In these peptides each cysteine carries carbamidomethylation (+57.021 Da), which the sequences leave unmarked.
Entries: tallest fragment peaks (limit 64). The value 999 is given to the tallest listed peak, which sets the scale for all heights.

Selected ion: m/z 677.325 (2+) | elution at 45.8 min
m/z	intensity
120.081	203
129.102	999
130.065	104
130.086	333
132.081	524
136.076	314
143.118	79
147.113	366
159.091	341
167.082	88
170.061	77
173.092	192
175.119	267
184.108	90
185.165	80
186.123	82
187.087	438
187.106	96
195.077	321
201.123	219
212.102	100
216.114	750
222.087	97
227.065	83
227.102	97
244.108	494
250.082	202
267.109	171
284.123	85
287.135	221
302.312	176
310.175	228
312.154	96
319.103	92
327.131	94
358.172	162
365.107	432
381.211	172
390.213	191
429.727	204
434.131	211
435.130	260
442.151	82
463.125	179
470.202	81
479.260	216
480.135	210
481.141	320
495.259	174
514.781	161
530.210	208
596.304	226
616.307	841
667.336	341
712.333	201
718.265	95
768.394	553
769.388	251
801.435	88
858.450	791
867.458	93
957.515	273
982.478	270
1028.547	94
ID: GWQDVTATNAYK (0.98)
Chemical formula: C60H88N16O20; Explained intensity: 39%; Cleavages seen: 10 of 11; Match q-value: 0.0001; Taxon: Mus musculus; Neutral mass: 1352.635 Da
Peak annotations: 129.102 = y1-H2O, 130.086 = y1-NH3, 136.076 = Imm-Y, 147.113 = y1, 159.091 = Imm-W, 216.114 = a2, 244.108 = b2, 287.135 = int(ATN), 310.175 = y2, 358.172 = int(ATNA), 381.211 = y3, 495.259 = y4, 596.304 = y5, 667.336 = y6, 768.394 = y7, 867.458 = y8, 982.478 = y9

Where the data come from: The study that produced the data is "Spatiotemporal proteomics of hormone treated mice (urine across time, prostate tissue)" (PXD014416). The sample material stems from Mus musculus. Recorded for this sample: material: prostate; treatment: untreated; time: 8 weeks. The proteins had been digested by trypsin. How were the spectra acquired? On Q Exactive, using HCD.